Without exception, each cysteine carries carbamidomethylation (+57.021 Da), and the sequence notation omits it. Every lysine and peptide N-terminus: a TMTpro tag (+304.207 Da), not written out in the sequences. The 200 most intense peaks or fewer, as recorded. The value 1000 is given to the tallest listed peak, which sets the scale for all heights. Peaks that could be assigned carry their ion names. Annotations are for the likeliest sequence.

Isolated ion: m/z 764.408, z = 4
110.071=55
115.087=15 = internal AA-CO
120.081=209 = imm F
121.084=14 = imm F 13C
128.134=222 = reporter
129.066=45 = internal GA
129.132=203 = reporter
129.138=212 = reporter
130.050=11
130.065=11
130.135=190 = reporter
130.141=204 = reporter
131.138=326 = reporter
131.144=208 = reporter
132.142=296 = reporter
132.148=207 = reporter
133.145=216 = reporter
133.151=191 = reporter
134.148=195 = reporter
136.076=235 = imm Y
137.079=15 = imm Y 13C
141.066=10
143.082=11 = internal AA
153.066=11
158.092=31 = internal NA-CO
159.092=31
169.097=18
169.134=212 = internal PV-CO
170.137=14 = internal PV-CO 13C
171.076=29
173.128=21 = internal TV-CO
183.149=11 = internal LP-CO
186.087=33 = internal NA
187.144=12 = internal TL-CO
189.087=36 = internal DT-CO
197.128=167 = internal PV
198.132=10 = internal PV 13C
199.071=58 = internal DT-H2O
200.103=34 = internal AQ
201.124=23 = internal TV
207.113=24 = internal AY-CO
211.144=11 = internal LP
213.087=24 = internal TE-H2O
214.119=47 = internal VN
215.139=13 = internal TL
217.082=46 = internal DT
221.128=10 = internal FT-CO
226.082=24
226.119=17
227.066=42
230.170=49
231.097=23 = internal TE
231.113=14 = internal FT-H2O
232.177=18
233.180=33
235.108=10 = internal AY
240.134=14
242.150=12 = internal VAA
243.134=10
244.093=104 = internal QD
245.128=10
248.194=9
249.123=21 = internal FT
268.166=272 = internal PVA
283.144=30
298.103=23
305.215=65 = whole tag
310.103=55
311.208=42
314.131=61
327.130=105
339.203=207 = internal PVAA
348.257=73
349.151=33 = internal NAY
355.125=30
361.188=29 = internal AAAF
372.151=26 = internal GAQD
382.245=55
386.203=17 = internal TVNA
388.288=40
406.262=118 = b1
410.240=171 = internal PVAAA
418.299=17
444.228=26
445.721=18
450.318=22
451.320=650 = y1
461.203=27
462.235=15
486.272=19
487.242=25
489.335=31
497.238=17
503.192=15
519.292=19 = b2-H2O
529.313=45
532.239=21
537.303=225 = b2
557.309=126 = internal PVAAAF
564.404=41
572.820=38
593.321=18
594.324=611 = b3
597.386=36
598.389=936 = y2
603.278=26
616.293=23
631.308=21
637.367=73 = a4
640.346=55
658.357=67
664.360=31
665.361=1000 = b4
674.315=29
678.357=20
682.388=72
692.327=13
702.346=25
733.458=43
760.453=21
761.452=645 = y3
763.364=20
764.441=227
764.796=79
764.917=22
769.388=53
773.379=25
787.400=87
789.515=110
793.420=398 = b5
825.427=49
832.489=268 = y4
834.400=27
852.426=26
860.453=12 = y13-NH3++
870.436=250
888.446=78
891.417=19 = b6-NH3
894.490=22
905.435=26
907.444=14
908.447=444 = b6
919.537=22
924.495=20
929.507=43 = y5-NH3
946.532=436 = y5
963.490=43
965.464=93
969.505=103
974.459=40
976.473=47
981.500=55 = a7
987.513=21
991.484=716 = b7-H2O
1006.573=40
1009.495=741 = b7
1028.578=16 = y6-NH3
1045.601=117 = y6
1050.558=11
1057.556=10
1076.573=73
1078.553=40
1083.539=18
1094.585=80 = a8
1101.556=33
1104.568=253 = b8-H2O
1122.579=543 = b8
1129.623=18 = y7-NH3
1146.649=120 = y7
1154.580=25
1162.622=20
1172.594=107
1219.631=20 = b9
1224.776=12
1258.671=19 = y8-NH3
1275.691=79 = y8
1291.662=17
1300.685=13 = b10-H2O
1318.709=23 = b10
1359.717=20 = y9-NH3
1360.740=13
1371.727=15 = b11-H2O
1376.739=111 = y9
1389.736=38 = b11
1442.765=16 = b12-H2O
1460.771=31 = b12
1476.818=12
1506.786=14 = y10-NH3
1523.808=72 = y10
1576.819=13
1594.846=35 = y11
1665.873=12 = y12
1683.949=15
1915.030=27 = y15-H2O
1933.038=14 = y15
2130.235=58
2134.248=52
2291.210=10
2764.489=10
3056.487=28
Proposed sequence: TMGAQDTLPVAAAFTETVNAYFK - very strong, 99%
PTMs: only the fixed ones; Molecular formula: C126[13C]14H218N28[15N]4O41S; Theoretical neutral mass: 3053.6029 Da; Intensity explained: 79%; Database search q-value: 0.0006; Neutral mass: 3053.603 Da; Termini: one end was not made by the enzyme; Residues the ladder does not order: none

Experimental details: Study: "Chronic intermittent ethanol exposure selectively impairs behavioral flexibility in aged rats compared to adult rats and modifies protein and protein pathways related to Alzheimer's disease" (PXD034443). Organism: Rattus norvegicus. Proteolytic enzyme: trypsin. The data come from Q Exactive HF.